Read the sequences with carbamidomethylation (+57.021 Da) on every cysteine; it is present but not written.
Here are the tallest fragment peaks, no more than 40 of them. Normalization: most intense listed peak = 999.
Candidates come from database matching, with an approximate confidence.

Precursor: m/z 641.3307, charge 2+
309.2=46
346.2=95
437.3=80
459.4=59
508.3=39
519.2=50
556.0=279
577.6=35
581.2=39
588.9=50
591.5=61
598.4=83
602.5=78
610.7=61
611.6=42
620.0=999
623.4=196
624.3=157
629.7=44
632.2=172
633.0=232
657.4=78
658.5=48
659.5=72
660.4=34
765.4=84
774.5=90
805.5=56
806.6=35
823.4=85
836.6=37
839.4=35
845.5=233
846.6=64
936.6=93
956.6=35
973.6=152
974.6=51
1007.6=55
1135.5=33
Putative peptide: (+43.01)-GAHQADSLIAQK (prob. 85%)
Mods: carbamylation on the N-terminus
Chemical formula: C53H88N18O19
Theoretical neutral mass: 1280.6473 Da
Species: Bacillus subtilis
Precursor neutral mass: 1280.647 Da
Order not shown by the fragments: S7-L8
Fragment matches: 556.0 y_10++ | 845.5 y_8 | 623.4 b_6 | 632.2 precursor-H2O++ | 973.6 y_9 | 346.2 y_3 | 936.6 b_9 | 774.5 y_7 | 823.4 b_8 | 437.3 b_4 | 659.5 y_6 | 846.6 y_8 M+1 | 591.5 y_11++ | 459.4 y_4 | 805.5 b_8-H2O | 1007.6 b_10 | 974.6 y_9 M+1 | 309.2 b_3 | 508.3 b_5 | 806.6 b_8-H2O M+1 | 956.6 y_9-NH3 | 660.4 y_6 M+1 | 1135.5 b_11

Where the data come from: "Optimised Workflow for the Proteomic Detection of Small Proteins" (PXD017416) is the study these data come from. The sample material stems from Bacillus subtilis subsp. subtilis str. 168. Recorded for this sample: strain: 168 trp+; material: cells; extract: Lys-C digest; method: LTQ Orbitrap Elite, CID. The fragments were produced by CID. Fragment m/z values are accurate only to about 0.5.